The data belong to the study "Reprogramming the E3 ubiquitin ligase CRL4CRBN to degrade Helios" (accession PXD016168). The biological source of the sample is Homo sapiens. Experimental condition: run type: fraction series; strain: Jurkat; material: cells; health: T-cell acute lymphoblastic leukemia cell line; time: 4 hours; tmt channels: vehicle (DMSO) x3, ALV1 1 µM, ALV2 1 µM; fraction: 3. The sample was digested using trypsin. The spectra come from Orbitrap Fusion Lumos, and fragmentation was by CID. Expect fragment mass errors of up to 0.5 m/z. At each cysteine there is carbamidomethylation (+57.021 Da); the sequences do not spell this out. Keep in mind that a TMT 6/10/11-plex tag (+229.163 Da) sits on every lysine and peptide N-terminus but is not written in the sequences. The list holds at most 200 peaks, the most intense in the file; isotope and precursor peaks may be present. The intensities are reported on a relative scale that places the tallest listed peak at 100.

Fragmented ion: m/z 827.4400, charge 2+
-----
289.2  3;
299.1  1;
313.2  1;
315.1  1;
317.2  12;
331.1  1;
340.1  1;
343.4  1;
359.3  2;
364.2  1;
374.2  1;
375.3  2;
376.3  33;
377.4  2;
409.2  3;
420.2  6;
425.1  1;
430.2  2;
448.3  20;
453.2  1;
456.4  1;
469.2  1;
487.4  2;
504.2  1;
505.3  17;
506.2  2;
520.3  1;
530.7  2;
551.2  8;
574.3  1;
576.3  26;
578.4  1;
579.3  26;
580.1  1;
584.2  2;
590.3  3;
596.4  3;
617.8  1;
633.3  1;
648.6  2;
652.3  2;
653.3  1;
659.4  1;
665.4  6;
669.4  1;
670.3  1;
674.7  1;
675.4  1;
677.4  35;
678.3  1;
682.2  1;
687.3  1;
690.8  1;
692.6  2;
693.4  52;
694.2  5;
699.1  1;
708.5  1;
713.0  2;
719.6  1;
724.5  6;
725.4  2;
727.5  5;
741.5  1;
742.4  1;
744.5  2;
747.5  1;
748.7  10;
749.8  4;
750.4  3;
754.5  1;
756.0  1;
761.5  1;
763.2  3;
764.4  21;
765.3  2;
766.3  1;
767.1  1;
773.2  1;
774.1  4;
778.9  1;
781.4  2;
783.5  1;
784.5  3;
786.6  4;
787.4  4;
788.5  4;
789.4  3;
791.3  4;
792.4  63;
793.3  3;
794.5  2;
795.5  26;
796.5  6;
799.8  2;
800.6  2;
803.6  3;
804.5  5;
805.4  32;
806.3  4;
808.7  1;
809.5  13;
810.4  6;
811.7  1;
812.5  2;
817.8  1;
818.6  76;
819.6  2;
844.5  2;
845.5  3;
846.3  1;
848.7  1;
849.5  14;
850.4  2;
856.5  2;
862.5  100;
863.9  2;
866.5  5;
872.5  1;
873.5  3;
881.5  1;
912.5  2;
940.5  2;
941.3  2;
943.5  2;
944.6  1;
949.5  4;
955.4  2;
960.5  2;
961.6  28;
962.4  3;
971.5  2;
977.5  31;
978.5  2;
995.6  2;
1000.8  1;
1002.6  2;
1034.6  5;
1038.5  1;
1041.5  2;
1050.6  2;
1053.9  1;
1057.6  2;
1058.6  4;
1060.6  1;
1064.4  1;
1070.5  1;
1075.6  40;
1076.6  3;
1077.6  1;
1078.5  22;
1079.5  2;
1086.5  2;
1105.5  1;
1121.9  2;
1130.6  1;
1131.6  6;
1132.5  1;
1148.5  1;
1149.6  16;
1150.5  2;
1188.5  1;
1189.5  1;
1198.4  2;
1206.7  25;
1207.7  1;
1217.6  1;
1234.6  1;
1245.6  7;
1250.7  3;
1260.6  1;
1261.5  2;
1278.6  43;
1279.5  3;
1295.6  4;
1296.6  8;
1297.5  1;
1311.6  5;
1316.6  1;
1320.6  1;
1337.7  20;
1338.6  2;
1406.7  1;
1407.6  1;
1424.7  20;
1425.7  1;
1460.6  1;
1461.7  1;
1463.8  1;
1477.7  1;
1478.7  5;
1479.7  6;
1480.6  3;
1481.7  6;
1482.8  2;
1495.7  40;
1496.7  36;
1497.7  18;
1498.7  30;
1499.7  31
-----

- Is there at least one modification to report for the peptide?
  No reportable modification.

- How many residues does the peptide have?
  The peptide is 11 residues long.

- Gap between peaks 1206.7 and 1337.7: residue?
  The match is methionine (M): gap 131.0, residue mass 131.0.

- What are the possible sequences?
  SMMNVGQTAEK
Assignment confidence: 0.99

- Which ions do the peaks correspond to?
  289.2  a_1
317.2  b_1
376.3  y_1
377.4  y_1 13C
420.2  a_2
430.2  b_2-H2O
448.3  b_2
505.3  y_2
506.2  y_2 13C
551.2  a_3
576.3  y_3
579.3  b_3
580.1  b_3 13C
665.4  a_4
677.4  y_4
678.3  y_4 13C
693.4  b_4
764.4  a_5
788.5  y_5-NH3
792.4  b_5
793.3  b_5 13C
805.4  y_5
806.3  y_5 13C
818.6  p-H2O++
844.5  y_6-H2O
845.5  y_6-NH3
846.3  y_6-NH3 13C
849.5  b_6
850.4  b_6 13C
862.5  y_6
960.5  b_7-NH3
961.6  y_7
962.4  y_7 13C
977.5  b_7
978.5  b_7 13C
1058.6  y_8-NH3
1075.6  y_8
1076.6  y_8 13C
1078.5  b_8
1079.5  b_8 13C
1131.6  b_9-H2O
1149.6  b_9
1150.5  b_9 13C
1206.7  y_9
1207.7  y_9 13C
1278.6  b_10
1279.5  b_10 13C
1337.7  y_10
1338.6  y_10 13C

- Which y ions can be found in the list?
  y1, y2, y3, y4, y5, y6, y7, y8, y9 and y10.

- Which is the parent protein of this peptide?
  Nucleus accumbens-associated protein 1 (NACC1, Q96RE7), residues 308 to 318.

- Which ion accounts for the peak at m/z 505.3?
  The ion y_2 accounts for m/z 505.3: the last 2 residues (EK), charge 1+.